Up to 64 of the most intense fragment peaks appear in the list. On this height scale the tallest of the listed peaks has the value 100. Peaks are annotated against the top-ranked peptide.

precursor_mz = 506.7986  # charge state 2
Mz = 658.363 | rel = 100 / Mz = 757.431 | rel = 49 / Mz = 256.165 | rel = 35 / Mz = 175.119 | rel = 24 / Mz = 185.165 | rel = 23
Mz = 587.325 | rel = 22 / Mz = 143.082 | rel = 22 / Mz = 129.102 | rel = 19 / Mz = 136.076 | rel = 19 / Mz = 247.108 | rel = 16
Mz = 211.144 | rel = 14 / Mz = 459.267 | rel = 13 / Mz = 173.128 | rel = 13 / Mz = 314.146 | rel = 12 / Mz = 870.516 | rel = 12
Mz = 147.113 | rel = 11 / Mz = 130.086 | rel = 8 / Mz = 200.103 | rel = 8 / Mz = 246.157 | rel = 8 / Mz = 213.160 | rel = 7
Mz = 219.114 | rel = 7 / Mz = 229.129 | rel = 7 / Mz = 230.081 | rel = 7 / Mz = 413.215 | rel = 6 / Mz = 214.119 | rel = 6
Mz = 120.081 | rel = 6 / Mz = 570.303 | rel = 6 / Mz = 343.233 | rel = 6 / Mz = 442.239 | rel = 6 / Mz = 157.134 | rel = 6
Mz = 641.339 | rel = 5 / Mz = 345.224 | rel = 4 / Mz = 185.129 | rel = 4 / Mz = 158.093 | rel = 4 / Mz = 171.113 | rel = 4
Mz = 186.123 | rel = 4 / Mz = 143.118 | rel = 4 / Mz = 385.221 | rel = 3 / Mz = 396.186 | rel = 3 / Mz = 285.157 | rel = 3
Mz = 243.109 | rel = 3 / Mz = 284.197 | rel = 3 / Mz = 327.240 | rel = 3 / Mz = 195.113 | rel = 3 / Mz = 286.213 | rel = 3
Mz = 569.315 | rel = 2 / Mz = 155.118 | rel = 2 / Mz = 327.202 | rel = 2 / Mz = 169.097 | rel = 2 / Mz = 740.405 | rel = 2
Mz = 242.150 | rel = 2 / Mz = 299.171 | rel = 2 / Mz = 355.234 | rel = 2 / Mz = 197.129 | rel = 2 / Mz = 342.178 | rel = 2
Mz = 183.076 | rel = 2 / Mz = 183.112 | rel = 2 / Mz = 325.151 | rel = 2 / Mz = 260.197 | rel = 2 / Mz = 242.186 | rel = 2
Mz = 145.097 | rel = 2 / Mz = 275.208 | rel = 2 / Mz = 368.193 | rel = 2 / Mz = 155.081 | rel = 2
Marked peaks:
y1 +R: 175.12
y2 +A: 246.16
y3 +V: 345.22
y4 +N: 459.27
y5 +Q: 587.33
y6 +A: 658.36
y7 +V: 757.43
y8 +L: 870.52
b2 +AA: 143.08
b3 +L: 256.17
b4 +V: 355.23
y1-NH3: 158.09
y2-NH3: 229.13
y4-NH3: 442.24
y5-NH3: 570.30
y6-NH3: 641.34
y7-NH3: 740.41
a4: 327.24
internal VA-CO: 143.12
internal AL-CO: 157.13
internal VA: 171.11
internal AL: 185.13
internal LV-CO: 185.17
internal NV-CO: 186.12
internal AQ: 200.10
internal LV: 213.16
internal NV: 214.12
internal QN: 243.11
internal ALV: 284.20
internal NVA: 285.16
internal VAQ: 299.17
internal AQN: 314.15
internal QNV: 342.18
internal VAQN: 413.22
Best match: AALVAQNVAR
Match confidence: firm, 99%
Mods: none; Chemical formula: C43H77N15O13; Theoretical neutral mass: 1011.5825 Da; Matched intensity: 71%; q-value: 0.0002

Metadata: Sample: Treponema denticola ATCC 35405. The sample: strain: ATCC 35405. Digestion: trypsin. The instrument used was Q Exactive.